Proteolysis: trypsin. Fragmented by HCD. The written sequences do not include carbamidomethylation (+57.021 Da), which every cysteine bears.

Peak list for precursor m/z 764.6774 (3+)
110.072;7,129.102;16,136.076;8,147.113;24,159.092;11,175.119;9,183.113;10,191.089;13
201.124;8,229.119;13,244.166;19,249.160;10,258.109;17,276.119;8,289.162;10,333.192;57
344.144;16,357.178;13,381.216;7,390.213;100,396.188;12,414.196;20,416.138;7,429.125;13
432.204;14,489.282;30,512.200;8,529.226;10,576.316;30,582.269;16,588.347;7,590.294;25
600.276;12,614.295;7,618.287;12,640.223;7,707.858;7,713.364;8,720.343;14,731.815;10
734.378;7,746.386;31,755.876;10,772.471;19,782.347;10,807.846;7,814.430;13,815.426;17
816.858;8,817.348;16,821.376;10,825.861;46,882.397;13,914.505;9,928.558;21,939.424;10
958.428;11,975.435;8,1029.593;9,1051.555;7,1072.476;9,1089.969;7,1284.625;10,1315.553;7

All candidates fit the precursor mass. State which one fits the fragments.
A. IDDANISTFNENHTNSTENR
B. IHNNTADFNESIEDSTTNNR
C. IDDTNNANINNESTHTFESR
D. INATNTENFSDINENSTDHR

A

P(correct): 0.99
Assigned peaks:
110.072	immonium H
175.119	y_1+
201.124	a_2+
229.119	b_2+
289.162	y_2+
344.144	b_3+
414.196	int. DANI
512.200	b_5-NH3+
529.226	b_5+
731.815	y_12++
782.347	y_13++
816.858	y_14-H2O++
817.348	y_14-NH3++
821.376	y_7+
825.861	y_14++
882.397	y_15++
939.424	y_16++
958.428	y_8+
1072.476	y_9+
1089.969	y_19++
1315.553	y_11+